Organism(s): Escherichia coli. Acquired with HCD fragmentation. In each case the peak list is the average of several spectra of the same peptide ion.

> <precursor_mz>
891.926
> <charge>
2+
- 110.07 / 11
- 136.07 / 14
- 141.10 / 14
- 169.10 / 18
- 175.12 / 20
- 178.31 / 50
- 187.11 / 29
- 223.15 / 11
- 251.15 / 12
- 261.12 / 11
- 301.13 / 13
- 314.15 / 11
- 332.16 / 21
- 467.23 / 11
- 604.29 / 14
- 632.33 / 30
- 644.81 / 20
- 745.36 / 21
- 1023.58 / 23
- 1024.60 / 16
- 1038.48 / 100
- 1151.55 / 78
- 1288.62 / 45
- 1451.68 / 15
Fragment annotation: 110.07 -> imm H | 136.07 -> imm Y | 141.10 -> a2 | 169.10 -> b2 | 175.12 -> y1 | 223.15 -> HL-CO internal | 251.15 -> HL internal | 261.12 -> PY internal | 301.13 -> YH internal | 314.15 -> b3-H2O | 332.16 -> b3 | 632.33 -> y5 | 644.81 -> y11 2+ | 745.36 -> b6 | 1038.48 -> y9 | 1151.55 -> y10 | 1288.62 -> y11 | 1451.68 -> y12
Match: APYYHLFGSDELSQR
Confidence in the match: 90%
Next best: n/a
Modifications: none; Chemical formula: C81H115N21O25; Protein: NADH-quinone oxidoreductase subunit G (nuoG, P33602); Protein positions: 813-827; Stretches of unproven order: A1-P2, F7-D10, E11-Q14